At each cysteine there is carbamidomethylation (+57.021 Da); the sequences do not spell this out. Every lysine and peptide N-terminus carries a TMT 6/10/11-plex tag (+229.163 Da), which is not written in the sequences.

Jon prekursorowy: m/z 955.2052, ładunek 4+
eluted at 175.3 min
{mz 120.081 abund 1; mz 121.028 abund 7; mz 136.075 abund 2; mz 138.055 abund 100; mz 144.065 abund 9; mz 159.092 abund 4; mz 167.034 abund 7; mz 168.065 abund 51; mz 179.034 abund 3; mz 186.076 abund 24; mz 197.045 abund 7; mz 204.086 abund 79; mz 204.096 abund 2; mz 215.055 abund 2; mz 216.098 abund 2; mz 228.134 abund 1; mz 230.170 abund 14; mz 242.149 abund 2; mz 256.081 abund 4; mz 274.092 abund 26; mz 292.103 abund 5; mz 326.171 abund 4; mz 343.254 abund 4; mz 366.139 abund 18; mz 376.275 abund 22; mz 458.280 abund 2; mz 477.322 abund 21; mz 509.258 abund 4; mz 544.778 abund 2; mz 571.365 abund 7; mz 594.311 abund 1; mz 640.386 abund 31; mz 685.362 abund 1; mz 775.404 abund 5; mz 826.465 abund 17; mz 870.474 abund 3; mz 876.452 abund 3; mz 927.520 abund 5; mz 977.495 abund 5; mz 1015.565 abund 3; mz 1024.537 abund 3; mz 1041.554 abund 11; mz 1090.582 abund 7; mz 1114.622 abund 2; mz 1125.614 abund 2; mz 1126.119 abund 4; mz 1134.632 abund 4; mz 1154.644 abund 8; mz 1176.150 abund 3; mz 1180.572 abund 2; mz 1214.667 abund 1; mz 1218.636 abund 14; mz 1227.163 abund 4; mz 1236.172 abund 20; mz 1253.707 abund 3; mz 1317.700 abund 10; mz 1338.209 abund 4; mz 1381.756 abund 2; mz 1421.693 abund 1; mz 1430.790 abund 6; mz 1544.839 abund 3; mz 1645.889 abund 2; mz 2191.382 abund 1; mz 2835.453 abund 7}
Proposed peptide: LN(HexNAc3Hex4NeuAc1)DTTLQVLNTWYTK isolated at M+1
How sure: 90%
Modifications: an N-glycan of composition HexNAc3Hex4NeuAc1 on N2
Elemental formula: C157[13C]8H264N26[15N]2O73
Explained intensity: 78%
Bond coverage: 10 of 14
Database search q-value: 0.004
Species: Homo sapiens
Residues whose order the peaks leave open: N2-L6
Annotation:
Imm-Y 136.08
ox HexNAc fragment 138.06
ox HexNAc fragment 144.07
Imm-W 159.09
ox HexNAc-2H2O 168.07
ox HexNAc-H2O 186.08
ox HexNAc 204.09
int(NT) 216.10
int(QV) 228.13
tag ion 230.17
int(LQ) 242.15
ox NeuAc-H2O 274.09
ox NeuAc 292.10
b1 343.25
ox HexHexNAc 366.14
y1 376.28
y2 477.32
y3 640.39
y4 826.47
b6-NH3 870.47
y5 927.52
b7 1015.57
y6-NH3 1024.54
y6 1041.55
b8 1114.62
Y0(2+) 1134.63
y7 1154.64
Y1(2+) 1236.17
y8 1253.71
y9 1381.76

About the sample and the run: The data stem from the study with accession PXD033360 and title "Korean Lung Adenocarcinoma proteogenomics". The sample under study is from Homo sapiens. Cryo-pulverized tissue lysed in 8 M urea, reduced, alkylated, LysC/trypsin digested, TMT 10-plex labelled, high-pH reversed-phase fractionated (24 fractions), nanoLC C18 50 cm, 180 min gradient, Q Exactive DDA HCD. Sample details: material: lung tissue; clinical group: never-smoker lung adenocarcinoma without EGFR or ALK alteration; extract: tryptic peptides, high-pH reversed-phase fraction, global proteome; fraction: 12. Proteolytic enzyme: trypsin. Instrument = Q Exactive; fragmentation = HCD.